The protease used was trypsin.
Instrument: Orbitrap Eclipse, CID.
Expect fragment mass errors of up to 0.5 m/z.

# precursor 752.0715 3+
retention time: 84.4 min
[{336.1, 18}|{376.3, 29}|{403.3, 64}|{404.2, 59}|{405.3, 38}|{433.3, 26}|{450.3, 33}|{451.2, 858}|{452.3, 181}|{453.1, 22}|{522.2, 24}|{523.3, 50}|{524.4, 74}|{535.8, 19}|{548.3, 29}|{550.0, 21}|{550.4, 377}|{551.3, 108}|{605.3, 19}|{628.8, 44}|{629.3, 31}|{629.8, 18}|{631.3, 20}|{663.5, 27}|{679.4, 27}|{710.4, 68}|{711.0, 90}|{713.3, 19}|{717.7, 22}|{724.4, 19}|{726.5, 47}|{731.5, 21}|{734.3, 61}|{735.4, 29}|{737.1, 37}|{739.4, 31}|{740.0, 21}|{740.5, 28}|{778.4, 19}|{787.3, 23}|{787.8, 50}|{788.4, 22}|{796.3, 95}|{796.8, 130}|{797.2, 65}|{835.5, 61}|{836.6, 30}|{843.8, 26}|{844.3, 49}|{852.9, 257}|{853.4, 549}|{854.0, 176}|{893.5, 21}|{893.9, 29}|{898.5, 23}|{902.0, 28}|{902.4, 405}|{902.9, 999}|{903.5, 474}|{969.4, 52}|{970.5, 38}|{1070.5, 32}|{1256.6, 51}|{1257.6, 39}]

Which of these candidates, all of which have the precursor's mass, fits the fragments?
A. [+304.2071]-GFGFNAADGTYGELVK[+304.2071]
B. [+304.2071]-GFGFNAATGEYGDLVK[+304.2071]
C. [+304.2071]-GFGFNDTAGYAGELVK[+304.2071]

Which one? B, [+304.2071]-GFGFNAATGEYGDLVK[+304.2071]. Matching b and y ions: 6 for A, 10 for B and 4 for C.

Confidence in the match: confident, 99%
Interpreted peaks: 433.3 y1-H2O, 451.2 y1, 452.3 y1 iso1, 548.3 b3-H2O, 550.4 y2, 551.3 y2 iso1, 628.8 b10²⁺, 663.5 y3, 710.4 b11²⁺, 713.3 b4, 778.4 y4, 787.3 b13-H2O²⁺, 796.8 b13²⁺, 835.5 y5, 836.6 y5 iso1, 853.4 b14²⁺, 898.5 b6, 902.9 b15²⁺, 969.4 b7, 970.5 b7 iso1, 1070.5 b8, 1256.6 b10, 1257.6 b10 iso1